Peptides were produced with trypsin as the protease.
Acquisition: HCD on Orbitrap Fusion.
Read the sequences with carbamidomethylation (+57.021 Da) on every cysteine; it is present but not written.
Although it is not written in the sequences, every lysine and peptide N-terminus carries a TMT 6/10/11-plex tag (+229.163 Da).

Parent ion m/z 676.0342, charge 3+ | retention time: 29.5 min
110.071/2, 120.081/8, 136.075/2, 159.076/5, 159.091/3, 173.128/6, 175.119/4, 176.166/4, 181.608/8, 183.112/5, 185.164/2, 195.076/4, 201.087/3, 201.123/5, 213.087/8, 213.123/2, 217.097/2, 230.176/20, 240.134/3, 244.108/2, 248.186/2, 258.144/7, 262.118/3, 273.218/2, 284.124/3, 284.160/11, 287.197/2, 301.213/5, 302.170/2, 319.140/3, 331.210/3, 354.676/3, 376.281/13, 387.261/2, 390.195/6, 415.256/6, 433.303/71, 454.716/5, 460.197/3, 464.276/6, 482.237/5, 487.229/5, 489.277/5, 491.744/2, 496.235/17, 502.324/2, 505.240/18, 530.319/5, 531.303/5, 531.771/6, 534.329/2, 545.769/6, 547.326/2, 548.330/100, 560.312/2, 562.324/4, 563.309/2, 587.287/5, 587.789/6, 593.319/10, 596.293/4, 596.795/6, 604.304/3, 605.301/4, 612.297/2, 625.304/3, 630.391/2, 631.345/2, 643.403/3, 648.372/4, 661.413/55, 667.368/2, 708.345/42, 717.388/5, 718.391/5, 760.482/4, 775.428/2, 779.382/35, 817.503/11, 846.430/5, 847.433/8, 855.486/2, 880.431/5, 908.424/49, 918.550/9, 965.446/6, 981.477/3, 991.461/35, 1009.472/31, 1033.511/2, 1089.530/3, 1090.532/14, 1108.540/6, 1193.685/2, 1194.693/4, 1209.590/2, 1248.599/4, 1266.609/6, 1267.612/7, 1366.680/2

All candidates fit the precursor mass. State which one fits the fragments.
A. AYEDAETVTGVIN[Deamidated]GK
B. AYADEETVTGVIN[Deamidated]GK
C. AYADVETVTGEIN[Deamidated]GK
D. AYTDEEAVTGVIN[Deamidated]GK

A, which is AYEDAETVTGVIN[Deamidated]GK. How many b and y ions match? 19 for A, 16 for B, 7 for C and 14 for D.

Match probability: 0.99
Annotation: [(136.075, "Imm-Y"), (159.076, "TG internal"), (173.128, "TV-CO internal"), (183.112, "TV-H2O internal"), (201.087, "AE internal"), (201.123, "TV internal"), (240.134, "VTG-H2O internal"), (258.144, "VTG internal"), (273.218, "a1+"), (301.213, "b1+"), (331.210, "y4++"), (376.281, "y1+"), (433.303, "y2+"), (464.276, "b2+"), (530.319, "y3-H2O+"), (531.303, "y3-NH3+"), (548.330, "y3+"), (593.319, "b3+"), (643.403, "y4-H2O+"), (661.413, "y4+"), (708.345, "b4+"), (717.388, "y12++"), (760.482, "y5+"), (779.382, "b5+"), (817.503, "y6+"), (880.431, "a6+"), (908.424, "b6+"), (918.550, "y7+"), (981.477, "a7+"), (991.461, "b7-H2O+"), (1009.472, "b7+"), (1090.532, "b8-H2O+"), (1108.540, "b8+"), (1209.590, "b9+"), (1248.599, "b10-H2O+"), (1266.609, "b10+"), (1267.612, "b10+ iso1")]